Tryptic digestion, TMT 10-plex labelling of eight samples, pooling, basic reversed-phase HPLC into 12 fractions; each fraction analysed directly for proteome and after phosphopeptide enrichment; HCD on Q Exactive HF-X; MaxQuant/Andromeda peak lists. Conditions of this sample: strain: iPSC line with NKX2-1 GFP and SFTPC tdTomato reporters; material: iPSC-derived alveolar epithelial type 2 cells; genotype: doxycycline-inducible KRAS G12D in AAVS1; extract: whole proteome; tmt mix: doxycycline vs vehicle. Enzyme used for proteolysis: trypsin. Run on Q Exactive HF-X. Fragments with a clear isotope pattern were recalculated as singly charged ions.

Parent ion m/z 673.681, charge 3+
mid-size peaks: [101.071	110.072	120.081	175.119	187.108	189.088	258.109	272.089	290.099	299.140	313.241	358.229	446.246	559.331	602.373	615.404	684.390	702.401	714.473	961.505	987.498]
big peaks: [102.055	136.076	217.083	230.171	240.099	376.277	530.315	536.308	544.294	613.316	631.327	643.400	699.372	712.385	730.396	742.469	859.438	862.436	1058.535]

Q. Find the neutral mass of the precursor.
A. Subtract 1.00728 from the m/z and multiply the result by 3: 2018.021 Da.

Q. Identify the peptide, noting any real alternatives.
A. (tmt)-QADSVEQAVYYC(cam)K(tmt)
ID confidence: secure

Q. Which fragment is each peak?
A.
101.071 imm(Q)
102.055 imm(E)
136.076 imm(Y)
187.108 internal SV
230.171 whole tag
240.099 internal EQ-H2O
258.109 internal EQ
358.229 b1
376.277 y1
536.308 y2
544.294 b3
613.316 b4-H2O
631.327 b4
699.372 y3
702.401 a5
712.385 b5-H2O
730.396 b5
859.438 b6
862.436 y4
961.505 y5
987.498 b7
1058.535 b8

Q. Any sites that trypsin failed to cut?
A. Zero.

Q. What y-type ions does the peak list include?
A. y1, y2, y3, y4 and y5.